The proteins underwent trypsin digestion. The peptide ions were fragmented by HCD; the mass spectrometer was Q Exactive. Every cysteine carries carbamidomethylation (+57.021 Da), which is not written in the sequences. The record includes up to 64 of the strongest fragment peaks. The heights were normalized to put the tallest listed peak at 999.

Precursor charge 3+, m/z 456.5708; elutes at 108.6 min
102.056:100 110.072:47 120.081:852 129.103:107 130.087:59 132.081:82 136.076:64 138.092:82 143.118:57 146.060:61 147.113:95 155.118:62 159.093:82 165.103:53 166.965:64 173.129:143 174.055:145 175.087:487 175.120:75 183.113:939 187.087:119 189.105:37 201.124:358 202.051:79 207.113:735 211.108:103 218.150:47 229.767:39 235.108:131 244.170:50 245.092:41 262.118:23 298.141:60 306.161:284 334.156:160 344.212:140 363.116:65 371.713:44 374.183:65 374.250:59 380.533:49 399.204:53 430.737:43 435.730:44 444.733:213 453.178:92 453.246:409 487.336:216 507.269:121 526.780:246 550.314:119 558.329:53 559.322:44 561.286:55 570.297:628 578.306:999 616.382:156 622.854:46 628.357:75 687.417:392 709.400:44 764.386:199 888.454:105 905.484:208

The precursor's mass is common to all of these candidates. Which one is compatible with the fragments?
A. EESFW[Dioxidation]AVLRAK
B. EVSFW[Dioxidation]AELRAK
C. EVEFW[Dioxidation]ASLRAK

EVSFW[Dioxidation]AELRAK, choice B. The b and y ion matches total 5 for A, 12 for B and 6 for C.

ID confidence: 90%
Ions assigned:
y1: 147.113
y2: 218.150
y3: 374.250
y4: 487.336
y4 2+: 244.170
y5: 616.382
y6: 687.417
y6 2+: 344.212
y7: 905.484
y7 2+: 453.246
y8 2+: 526.780
y9 2+: 570.297
y9 3+: 380.533
y1-H2O: 129.103
y1-NH3: 130.087
y7-NH3: 888.454
y7-NH3 2+: 444.733
y9-H2O 2+: 561.286
b2-H2O: 211.108
b3-H2O: 298.141
a1: 102.056
a2: 201.124
internal SF-CO: 207.113
internal SF: 235.108
internal SFW[Dioxidation]: 453.178
imm. F: 120.081
imm. W: 159.093